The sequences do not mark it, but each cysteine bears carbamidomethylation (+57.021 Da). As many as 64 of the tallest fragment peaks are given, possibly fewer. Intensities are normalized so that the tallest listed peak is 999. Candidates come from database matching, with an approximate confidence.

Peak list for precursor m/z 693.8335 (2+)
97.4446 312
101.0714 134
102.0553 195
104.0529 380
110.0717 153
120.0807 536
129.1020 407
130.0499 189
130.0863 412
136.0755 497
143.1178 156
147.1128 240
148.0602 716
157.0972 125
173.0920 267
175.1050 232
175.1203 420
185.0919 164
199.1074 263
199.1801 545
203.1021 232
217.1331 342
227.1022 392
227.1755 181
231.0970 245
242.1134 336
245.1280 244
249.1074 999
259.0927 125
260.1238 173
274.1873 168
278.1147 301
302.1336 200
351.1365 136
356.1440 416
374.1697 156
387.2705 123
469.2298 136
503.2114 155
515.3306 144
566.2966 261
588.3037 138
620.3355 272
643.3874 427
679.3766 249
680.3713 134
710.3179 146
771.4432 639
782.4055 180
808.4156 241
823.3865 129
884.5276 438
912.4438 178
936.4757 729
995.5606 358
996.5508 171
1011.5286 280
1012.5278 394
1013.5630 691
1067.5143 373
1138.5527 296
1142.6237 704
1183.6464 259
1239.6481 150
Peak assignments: 101.0714: imm. Q, 102.0553: imm. E, 104.0529: imm. M, 110.0717: imm. H, 130.0499: y1-H2O, 148.0602: y1, 199.1801: a2, 227.1755: b2, 231.0970: y2-H2O, 249.1074: y2, 302.1336: y3-H2O, 566.2966: b5, 679.3766: b6, 808.4156: b7, 936.4757: b8, 1067.5143: b9, 1138.5527: b10
Candidates: {"LLSDHIEQMATE": "almost certain"}
Modifications: none | Elemental formula: C58H95N15O22S | Intensity explained: 31% | Precursor neutral mass: 1385.652 Da | Order not fixed by the main ion series: S3-H5

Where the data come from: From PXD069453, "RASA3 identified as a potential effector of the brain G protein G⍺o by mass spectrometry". Taxon: Mus musculus. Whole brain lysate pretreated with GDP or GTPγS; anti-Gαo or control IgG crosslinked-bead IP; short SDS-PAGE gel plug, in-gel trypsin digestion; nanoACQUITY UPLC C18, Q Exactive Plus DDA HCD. Sample details: material: whole brain lysate immunoprecipitate; treatment: anti-Gαo IP, GDP; dose: 100 µM nucleotide; extract: gel plug in-gel tryptic digest. Proteolysis: trypsin. Recorded with HCD fragmentation (instrument: Q Exactive Plus).